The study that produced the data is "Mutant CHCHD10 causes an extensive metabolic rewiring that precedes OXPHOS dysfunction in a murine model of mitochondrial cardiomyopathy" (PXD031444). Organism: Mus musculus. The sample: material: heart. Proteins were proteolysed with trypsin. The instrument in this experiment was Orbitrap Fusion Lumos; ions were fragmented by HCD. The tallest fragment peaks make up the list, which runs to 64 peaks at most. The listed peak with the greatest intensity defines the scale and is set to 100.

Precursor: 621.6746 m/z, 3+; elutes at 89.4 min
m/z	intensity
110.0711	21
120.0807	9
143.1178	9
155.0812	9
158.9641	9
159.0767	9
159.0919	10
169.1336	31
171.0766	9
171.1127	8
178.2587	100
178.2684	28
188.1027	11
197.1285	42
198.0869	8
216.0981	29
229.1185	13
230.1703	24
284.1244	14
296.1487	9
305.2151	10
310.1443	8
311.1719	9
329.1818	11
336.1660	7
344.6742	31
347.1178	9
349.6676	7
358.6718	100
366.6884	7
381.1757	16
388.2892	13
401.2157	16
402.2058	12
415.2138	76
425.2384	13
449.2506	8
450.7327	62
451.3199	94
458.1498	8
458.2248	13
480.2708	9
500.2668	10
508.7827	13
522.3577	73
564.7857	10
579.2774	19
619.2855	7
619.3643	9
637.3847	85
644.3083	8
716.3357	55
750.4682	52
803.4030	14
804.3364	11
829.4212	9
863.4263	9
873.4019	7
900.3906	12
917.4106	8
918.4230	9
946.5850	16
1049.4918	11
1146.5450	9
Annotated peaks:
y1 +K(tmtpro)	451.3199
y2 +A	522.3577
y3 +D	637.3847
y4 +I	750.4682
y6 +PV	946.5850
b2 +NT	216.0981
b3 +L	329.1818
b4 +E	458.2248
b5 +W	644.3083
b6 +C(cam)	804.3364
b7 +L	917.4106
b2-H2O	198.0869
b3-H2O	311.1719
b7-NH3	900.3906
a2	188.1027
PVID internal	425.2384
imm. W	159.0919
whole tag	305.2151
Candidates:
* NTLEWC(cam)LPVIDAK(tmtpro) (0.99)
Modifications: carbamidomethylation on C6 and a TMTpro tag on K13; Formula: C78[13C]7H136N18[15N]2O24S; Precursor error: +4.7 ppm; Bond coverage: 10 of 12; Organism: Mus musculus; Measured neutral mass: 1862.002 Da